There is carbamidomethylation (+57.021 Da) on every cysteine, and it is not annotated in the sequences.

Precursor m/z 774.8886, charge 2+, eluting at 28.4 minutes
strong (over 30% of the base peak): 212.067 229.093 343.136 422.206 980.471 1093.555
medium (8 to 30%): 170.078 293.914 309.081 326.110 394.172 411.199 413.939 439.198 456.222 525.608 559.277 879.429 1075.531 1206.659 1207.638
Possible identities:
#1 NNNIITTDQIGSMK: 90%
Elemental formula: C63H109N19O24S; Calculated monoisotopic mass: 1547.7614 Da; Cleavages seen: 6 of 13; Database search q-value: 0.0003; Precursor neutral mass: 1547.763 Da; Order not shown by the fragments: T7-I10, G11-K14
Labelled peaks: 422.206 y4, 879.429 y8, 980.471 y9, 1093.555 y10, 229.093 b2, 343.136 b3, 456.222 b4, 212.067 b2-NH3, 326.110 b3-NH3, 439.198 b4-NH3

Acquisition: Experimental condition: organism: Plasmodium falciparum. Protease: trypsin. Note that fragmentation was by HCD.